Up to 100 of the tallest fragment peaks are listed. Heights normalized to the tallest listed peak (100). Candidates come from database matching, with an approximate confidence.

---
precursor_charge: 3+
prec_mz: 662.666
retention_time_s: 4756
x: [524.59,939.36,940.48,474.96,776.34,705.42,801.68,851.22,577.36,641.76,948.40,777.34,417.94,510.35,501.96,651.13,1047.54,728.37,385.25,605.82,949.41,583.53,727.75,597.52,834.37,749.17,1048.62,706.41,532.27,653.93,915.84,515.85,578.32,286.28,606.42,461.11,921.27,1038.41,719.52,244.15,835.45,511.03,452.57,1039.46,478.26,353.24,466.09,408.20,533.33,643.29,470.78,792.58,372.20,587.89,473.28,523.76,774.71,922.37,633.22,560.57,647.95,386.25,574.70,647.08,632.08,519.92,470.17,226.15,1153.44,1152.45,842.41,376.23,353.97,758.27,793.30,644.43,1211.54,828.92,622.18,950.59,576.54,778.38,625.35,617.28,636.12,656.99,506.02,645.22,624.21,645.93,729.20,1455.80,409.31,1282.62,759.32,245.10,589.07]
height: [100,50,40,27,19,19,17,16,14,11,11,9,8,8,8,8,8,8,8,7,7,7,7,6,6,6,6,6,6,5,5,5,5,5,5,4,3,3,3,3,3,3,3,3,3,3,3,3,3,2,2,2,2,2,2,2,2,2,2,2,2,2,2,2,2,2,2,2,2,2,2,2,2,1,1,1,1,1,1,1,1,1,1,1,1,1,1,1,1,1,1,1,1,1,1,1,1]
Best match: (+229.16)-TFVQENVYDEFVE(-18.01)R (confidence 0.85); or anything else (confidence 0.15)
Elemental formula: C88[13C]4H133N20[15N]O28
Bonds covered: 10 of 13
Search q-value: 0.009
Order not shown by the fragments: T1-F2, D9-E10, E13-R14
Fragment ions: 385.25 -> y3+, 532.27 -> y4+, 776.34 -> y6+, 939.36 -> y7+, 1038.41 -> y8+, 641.76 -> y10++, 478.26 -> b2+, 577.36 -> b3+, 834.37 -> b5+, 417.94 -> b5++, 948.40 -> b6+, 474.96 -> b6++, 1047.54 -> b7+, 524.59 -> b7++, 605.82 -> b8++, 727.75 -> b10++, 801.68 -> b11++, 851.22 -> b12++, 643.29 -> y5-H2O+, 705.42 -> b4+ or y11++, 386.25 -> y3+ M+1, 533.33 -> y4+ M+1, 578.32 -> b3+ M+1, 777.34 -> y6+ M+1, 835.45 -> b5+ M+1, 949.41 -> b6+ M+1, 1048.62 -> b7+ M+1

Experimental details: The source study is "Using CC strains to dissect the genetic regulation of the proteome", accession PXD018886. Taxon: Mus musculus. The sample: material: liver; strain: Collaborative Cross inbred strains (mixed); mixed: 10 Collaborative Cross mice of both sexes plus pooled reference channel. Cleavage enzyme: trypsin. Which instrument and fragmentation? Orbitrap Fusion Lumos and CID. Fragments were measured at unit resolution, so match them within 0.5 m/z.